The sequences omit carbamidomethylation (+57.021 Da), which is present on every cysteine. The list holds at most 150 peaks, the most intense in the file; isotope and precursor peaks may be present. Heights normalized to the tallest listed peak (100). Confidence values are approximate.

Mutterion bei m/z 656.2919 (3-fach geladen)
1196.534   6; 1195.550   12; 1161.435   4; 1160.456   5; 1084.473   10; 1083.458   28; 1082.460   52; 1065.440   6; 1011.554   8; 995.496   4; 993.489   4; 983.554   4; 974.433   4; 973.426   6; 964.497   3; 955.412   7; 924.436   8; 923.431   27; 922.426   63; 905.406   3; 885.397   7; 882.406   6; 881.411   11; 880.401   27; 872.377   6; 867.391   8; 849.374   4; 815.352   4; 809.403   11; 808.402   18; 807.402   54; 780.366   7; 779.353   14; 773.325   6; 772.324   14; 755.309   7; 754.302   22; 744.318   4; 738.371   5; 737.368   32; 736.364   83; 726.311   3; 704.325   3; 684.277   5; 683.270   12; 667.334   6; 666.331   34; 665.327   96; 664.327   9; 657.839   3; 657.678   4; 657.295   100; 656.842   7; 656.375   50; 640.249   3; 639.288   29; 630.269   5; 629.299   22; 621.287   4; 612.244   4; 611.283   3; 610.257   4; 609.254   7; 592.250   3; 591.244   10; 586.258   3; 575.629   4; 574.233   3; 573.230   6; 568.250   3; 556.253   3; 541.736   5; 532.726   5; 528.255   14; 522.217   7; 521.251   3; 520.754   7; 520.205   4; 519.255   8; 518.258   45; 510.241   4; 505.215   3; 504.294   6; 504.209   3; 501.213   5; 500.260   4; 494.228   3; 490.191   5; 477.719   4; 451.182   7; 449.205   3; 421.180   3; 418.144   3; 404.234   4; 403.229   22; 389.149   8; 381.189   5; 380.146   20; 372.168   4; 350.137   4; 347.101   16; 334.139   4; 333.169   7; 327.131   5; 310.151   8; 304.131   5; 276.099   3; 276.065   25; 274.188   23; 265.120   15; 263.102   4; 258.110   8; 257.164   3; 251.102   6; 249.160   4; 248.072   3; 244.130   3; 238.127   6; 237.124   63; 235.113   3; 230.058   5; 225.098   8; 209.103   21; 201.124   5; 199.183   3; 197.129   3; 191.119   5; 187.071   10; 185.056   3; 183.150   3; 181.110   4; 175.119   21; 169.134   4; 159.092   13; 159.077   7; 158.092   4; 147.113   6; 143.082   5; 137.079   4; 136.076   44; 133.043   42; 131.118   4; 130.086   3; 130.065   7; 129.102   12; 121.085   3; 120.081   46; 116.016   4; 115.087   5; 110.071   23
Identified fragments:
y1+ +R 175.119
y2+ +V 274.188
y3+ +E 403.229
y4+ +D 518.258
y5+ +F 665.327
y5++ 333.169
y6+ +A 736.364
y7+ +A 807.402
y8+ +D 922.426
y9+ +C 1082.460
y9++ 541.736
y10+ +L 1195.550
y15+++ 568.250
b2+ +TY 265.120
b3+ +D 380.146
b4+ +A 451.182
b5+ +A 522.217
b6+ +S 609.254
b7+ +Y 772.324
b8+ +L 885.397
b10+ +CD 1160.456
y1-NH3+ 158.092
y2-NH3+ 257.164
y8-NH3+ 905.406
y9-NH3+ 1065.440
y9-H2O++ 532.726
b5-H2O+ 504.209
b6-H2O+ 591.244
b7-H2O+ 754.302
b8-H2O+ 867.391
a2+ 237.124
a5+ 494.228
a7+ 744.318
int AA-CO 115.087
int AA 143.082
int AS 159.077
int DA 187.071
int CD-CO 248.072
int SY 251.102
int DAA 258.110
int FD 263.102
int CD 276.065
int AFD 334.139
int CDA 347.101
int YDA 350.137
int LCD 389.149
Imm-F 120.081
Imm-C(cam) 133.043
Imm-Y 136.076
Imm-F M+1 121.085
Imm-Y M+1 137.079
a2+ M+1 238.127
y3+ M+1 404.234
b6-H2O+ M+1 592.250
b6+ M+1 610.257
y5+ M+1 666.331
y5+ M+2 667.334
y6+ M+1 737.368
y6+ M+2 738.371
b7-H2O+ M+1 755.309
b7+ M+1 773.325
y7+ M+1 808.402
y7+ M+2 809.403
y8+ M+1 923.431
y8+ M+2 924.436
y9+ M+1 1083.458
Top candidate: TYDAASYLCDAAFDEVR
Confidence in the match: high
Modifications: only the fixed ones
Elemental formula: C85H123N21O31S
Cleavages seen: 15 of 16
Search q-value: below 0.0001
Source protein: Lamina-associated polypeptide 2, isoforms alpha/zeta (Tmpo, Q61033)
Taxon: Mus musculus
Measured neutral mass: 1965.854 Da
Probable second peptide in the scan: SHFEQWGTLTDCVVMR/3 at m/z 655.97, with b2+ 225.098, b3+ 372.168, b4+ 501.213, y4+ 504.294, y5+ 664.327, y6+ 779.353, b6+ 815.352, b7+ 872.377, y7+ 880.401, y8+ 993.489

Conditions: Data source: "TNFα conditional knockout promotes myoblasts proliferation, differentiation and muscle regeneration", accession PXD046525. The specimen is from Mus musculus. Recorded for this sample: material: primary myoblasts; genotype: floxed control (Tnf flox); time: 2 days differentiation; extract: nuclear protein fraction. The proteins were cleaved with trypsin. MS2 spectra: HCD, acquired on Orbitrap Exploris 480.